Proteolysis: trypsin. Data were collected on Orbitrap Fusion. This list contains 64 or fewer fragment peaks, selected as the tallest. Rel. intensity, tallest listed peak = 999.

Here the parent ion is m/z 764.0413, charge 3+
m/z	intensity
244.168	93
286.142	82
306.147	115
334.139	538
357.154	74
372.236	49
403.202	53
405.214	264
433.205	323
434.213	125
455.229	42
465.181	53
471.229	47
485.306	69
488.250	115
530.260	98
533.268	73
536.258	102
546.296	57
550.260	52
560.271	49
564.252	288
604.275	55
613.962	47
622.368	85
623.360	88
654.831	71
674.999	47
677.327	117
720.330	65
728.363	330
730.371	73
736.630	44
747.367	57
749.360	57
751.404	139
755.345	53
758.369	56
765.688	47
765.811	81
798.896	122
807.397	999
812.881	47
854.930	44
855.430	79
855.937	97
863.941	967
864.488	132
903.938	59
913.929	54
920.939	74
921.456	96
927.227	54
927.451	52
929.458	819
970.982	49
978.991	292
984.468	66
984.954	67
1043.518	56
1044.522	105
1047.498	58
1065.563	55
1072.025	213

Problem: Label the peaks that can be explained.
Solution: 244.168 -> y2+, 306.147 -> a3+, 334.139 -> b3+, 403.202 -> internal MLSA, 405.214 -> a4+, 433.205 -> b4+, 485.306 -> y4+, 564.252 -> b5+, 622.368 -> y5+, 654.831 -> y11++, 677.327 -> b6+, 728.363 -> y12++, 751.404 -> y6+, 758.369 -> precursor-NH3+++, 798.896 -> y14-NH3++, 807.397 -> y14++, 854.930 -> y15-H2O++, 855.430 -> y15-NH3++, 855.937 -> y15-NH3++ iso1, 863.941 -> y15++, 864.488 -> y7+, 920.939 -> y16-NH3++, 929.458 -> y16++, 978.991 -> y17++, 1043.518 -> y18++, 1065.563 -> y9+, 1072.025 -> y19++

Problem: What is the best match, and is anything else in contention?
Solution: FGEVMLSAFNENSLEHLQPK
Estimated probability: 99%